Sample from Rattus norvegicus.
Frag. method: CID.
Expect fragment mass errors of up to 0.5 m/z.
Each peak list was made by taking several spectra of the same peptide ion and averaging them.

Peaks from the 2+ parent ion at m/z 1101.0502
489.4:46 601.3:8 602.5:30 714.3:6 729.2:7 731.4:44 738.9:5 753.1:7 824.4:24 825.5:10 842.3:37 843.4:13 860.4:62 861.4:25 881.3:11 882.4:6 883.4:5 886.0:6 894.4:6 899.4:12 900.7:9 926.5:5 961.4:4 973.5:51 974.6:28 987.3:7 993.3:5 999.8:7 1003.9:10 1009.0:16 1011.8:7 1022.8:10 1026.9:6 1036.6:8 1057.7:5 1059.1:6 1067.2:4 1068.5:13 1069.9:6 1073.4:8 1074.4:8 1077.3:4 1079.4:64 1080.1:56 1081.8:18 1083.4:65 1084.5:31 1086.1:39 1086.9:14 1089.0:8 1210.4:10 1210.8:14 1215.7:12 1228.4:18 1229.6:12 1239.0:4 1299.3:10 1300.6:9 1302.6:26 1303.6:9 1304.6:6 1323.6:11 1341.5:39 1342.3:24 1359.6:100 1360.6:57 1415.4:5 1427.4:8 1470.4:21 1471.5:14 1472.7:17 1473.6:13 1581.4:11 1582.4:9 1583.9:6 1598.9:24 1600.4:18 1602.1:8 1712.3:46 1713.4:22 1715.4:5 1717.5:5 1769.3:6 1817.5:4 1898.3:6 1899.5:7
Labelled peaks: 489.4 y4, 601.3 b6, 602.5 y5, 714.3 y6-17, 729.2 b7, 731.4 y6, 824.4 b8-18, 825.5 b8-18+i, 842.3 b8, 843.4 b8+i, 860.4 y7, 861.4 y7+i, 881.3 b9-18, 899.4 b9, 973.5 y8, 974.6 y8+i, 1009.0 y18^2, 1068.5 y9-18, 1210.4 b12-18, 1215.7 y10, 1228.4 b12, 1229.6 b12+i, 1302.6 y11, 1303.6 y11+i, 1323.6 b13-18, 1341.5 b13, 1342.3 b13+i, 1359.6 y12, 1360.6 y12+i, 1472.7 y13, 1473.6 y13+i
Proposed sequence: IAAETDQIGSEIIEELGEQR
Estimated confidence: 0.99
Modifications: none
Elemental formula: C92H153N25O37
Matched intensity: 52%
Stretches of unproven order: I1-A2, A3-D6, E11-I12, G17-R20